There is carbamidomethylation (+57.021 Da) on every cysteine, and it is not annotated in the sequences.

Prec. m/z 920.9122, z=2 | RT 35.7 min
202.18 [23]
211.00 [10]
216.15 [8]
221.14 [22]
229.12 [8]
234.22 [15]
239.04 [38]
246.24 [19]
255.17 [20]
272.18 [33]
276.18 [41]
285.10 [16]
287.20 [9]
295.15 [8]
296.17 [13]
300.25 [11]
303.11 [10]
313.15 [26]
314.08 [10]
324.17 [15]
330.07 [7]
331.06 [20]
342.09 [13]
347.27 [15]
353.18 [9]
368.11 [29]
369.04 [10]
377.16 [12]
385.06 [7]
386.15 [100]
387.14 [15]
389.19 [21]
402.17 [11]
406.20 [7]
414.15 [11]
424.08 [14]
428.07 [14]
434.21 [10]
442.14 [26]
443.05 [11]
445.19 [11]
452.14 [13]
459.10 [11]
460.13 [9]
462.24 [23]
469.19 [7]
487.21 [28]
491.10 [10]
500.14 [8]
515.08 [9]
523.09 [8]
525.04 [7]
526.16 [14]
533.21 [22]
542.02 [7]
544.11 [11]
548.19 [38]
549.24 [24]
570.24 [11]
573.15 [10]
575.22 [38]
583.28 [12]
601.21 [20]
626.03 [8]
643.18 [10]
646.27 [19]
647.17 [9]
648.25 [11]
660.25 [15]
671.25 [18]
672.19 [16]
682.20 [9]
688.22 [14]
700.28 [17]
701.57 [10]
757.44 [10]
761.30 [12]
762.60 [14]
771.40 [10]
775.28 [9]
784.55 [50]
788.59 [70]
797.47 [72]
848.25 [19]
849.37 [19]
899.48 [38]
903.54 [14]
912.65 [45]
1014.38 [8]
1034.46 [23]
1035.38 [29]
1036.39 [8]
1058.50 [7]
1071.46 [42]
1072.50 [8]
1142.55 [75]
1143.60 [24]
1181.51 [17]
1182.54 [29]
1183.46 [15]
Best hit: NSENNTFDASNVGNMVK (very strong, 99%)
Calculated mass: 1839.8057 Da
Mass error: +2.2 ppm
Intensity explained: 16%
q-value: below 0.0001
From protein: Uncharacterized protein YhcM (yhcM, P54597)
Position in protein: 45-61
Neutral mass: 1839.810 Da
Fragment annotation: b2 (202.18) | y2-NH3 (229.12) | y2 (246.24) | a3 (303.11) | b3-H2O (313.15) | b3 (331.06) | y3 (377.16) | b4-NH3 (428.07) | b4 (445.19) | y4 (491.10) | b5-NH3 (542.02) | y5 (548.19) | b6-NH3 (643.18) | b6 (660.25) | y7 (761.30) | y8 (848.25) | y10 (1034.46) | y11 (1181.51)

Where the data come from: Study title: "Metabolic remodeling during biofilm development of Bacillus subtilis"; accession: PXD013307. The origin of the sample is Bacillus subtilis subsp. subtilis NCIB 3610 = ATCC 6051 = DSM 10. Conditions of this sample: strain: NCIB 3610; material: pellicle biofilm cells; time: 32 h. Cleavage enzyme: trypsin. Frag. method: HCD. Low-resolution MS/MS; allow 0.5 m/z on fragment masses.